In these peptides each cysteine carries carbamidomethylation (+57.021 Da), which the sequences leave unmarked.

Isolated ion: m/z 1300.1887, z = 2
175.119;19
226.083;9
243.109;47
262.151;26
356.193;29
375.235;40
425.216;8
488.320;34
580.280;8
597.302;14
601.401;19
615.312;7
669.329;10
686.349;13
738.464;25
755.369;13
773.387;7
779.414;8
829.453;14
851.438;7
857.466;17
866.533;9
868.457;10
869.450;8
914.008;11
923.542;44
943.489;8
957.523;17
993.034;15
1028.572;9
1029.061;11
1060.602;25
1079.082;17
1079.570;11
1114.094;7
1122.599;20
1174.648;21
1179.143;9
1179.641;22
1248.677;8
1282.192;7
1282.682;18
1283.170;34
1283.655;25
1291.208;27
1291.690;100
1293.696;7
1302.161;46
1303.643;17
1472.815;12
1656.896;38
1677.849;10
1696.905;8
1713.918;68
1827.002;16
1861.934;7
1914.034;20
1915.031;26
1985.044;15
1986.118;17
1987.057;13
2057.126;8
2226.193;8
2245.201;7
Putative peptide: NQLSTAASLGPSGLQNHGQHLILSR, 99%
Precursor error: +0.1 ppm | Share of listed intensity explained: 74% | Bonds covered: 20 of 24 | Taxon: Homo sapiens | Observed mass: 2598.363 Da | Order not shown by the fragments: N1-Q2, P11-S12, G13-Q15
Peak labels: 175.119 is y1 | 226.083 is b2-17 | 243.109 is b2 | 262.151 is y2 | 356.193 is b3 | 375.235 is y3 | 425.216 is b4-18 | 488.320 is y4 | 597.302 is b6-18 | 601.401 is y5 | 615.312 is b6 | 669.329 is b7-17 | 686.349 is b7 | 738.464 is y6 | 755.369 is b8-18 | 773.387 is b8 | 857.466 is y16^2 | 866.533 is y7 | 868.457 is b9-18 | 869.450 is b9-17 | 914.008 is y17^2 | 923.542 is y8 | 943.489 is b10 | 957.523 is y18^2 | 993.034 is y19^2 | 1028.572 is y20^2 | 1060.602 is y9 | 1079.082 is y21^2 | 1114.094 is y22-17^2 | 1122.599 is y22^2 | 1174.648 is y10 | 1179.143 is y23^2 | 1179.641 is y23^2+i | 1291.690 is precursor-17^2 | 1472.815 is y13 | 1656.896 is y15 | 1696.905 is y16-17 | 1713.918 is y16 | 1827.002 is y17 | 1861.934 is b19 | 1914.034 is y18 | 1915.031 is y18+i | 2226.193 is y22-18

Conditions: Source organism: Homo sapiens. Proteins were cut into peptides with trypsin. The spectra were recorded with HCD fragmentation.